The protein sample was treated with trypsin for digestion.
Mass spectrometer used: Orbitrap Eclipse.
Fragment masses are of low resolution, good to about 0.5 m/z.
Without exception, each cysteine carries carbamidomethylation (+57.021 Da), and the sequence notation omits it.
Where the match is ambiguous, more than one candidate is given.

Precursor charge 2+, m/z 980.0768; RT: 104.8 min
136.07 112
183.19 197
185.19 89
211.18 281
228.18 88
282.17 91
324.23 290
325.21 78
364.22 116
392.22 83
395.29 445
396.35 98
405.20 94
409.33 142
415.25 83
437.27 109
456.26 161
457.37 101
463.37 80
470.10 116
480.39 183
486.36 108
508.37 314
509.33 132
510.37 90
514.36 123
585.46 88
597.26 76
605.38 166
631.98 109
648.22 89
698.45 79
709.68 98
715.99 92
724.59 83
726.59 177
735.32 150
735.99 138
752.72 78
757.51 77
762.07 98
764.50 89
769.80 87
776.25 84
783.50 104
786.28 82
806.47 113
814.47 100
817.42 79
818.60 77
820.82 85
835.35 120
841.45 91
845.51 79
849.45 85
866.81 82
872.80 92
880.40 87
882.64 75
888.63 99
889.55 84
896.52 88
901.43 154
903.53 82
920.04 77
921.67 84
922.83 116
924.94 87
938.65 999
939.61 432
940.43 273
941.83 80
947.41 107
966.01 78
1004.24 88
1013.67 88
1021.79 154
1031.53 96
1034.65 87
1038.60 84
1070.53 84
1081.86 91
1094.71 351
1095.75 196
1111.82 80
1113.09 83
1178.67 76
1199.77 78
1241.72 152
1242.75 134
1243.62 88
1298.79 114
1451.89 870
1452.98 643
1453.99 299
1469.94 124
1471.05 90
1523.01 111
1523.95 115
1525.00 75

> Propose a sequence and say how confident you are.
LPLLAPLFGVPPVSPQSAR
Match confidence: 99%
Other contenders: n/a

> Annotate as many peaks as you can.
183.19 -> a2, 211.18 -> b2, 228.18 -> y2-H2O, 324.23 -> b3, 409.33 -> a4, 437.27 -> b4, 470.10 -> y9++, 480.39 -> a5, 508.37 -> b5, 509.33 -> b5 13C, 605.38 -> b6, 726.59 -> y14++ or y7-H2O, 762.07 -> y15++, 841.45 -> y8, 938.65 -> y9, 939.61 -> y9 13C, 1021.79 -> b10, 1094.71 -> y11, 1095.75 -> y11 13C, 1241.72 -> y12, 1242.75 -> y12 13C, 1451.89 -> y14, 1452.98 -> y14 13C, 1523.01 -> y15, 1523.95 -> y15 13C

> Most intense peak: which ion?
The identity of the m/z 938.65 peak is y9: the last 9 residues (PPVSPQSAR), charge 1+.

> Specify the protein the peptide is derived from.
non-specific serine/threonine protein kinase (TGME49_289050, S8EWT9), residues 1684 to 1702.

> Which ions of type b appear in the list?
b2, b3, b4, b5, b6 and b10.

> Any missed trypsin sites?
No, none.